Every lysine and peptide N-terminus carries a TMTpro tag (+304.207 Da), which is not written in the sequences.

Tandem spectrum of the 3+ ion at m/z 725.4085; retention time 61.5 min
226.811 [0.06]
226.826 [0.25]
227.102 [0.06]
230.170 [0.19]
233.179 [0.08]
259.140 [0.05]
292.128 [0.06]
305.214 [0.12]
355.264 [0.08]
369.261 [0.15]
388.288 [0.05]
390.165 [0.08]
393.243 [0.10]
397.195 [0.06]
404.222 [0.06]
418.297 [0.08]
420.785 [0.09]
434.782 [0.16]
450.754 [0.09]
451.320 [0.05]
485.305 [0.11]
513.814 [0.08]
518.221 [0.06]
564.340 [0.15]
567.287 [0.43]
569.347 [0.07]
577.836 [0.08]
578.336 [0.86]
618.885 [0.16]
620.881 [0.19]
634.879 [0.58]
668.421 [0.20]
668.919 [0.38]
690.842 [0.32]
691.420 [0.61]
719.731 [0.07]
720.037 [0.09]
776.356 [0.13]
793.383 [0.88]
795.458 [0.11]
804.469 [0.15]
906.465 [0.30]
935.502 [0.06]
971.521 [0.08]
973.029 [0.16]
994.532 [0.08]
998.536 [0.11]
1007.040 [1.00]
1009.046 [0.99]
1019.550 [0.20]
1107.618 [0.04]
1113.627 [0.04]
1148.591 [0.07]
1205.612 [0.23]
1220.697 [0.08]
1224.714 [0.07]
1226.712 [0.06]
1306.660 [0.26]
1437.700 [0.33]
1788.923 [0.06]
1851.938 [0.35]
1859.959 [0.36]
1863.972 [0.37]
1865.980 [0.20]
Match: KMTGEILPEYQTR
Probability: 99%
Runners-up: n/a
Mods: only the fixed ones
Chemical formula: C84[13C]14H162N20[15N]4O28S
Theoretical neutral mass: 2173.2062 Da
Explained intensity: 48%
Neutral mass: 2173.204 Da
Order taken from the database: P8-E9, Q11-R13
Peak annotations: y3 at 404.222, y4 at 567.287, y6 at 793.383, y6++ at 397.195, y7 at 906.465, y8 at 1019.550, y9 at 1148.591, y10 at 1205.612, y11 at 1306.660, y12 at 1437.700, b1++ at 369.261, b2++ at 434.782, b3++ at 485.305, b4++ at 513.814, b5++ at 578.336, b6++ at 634.879, b7++ at 691.420, b9++ at 804.469, y2-NH3 at 259.140, y6-NH3 at 776.356, b9-H2O++ at 795.458, prec-NH3+++ at 719.731, int PE at 227.102, int YQ at 292.128, int PEY at 390.165, int PEYQ at 518.221, tag ion at 305.214

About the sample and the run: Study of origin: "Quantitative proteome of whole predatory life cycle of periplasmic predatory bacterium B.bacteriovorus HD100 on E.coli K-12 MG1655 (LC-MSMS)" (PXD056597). Biological source: Bdellovibrio bacteriovorus HD100. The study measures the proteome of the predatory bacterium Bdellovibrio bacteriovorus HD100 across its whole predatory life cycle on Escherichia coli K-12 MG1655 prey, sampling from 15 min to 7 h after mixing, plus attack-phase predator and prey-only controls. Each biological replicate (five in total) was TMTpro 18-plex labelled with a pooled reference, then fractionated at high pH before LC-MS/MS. Conditions of this sample: strain: HD100 and K-12 MG1655; material: cell pellet; genotype: wild type; medium: Ca/HEPES buffer. Protease for the digest: trypsin. The mass spectrometer was Orbitrap Fusion Lumos.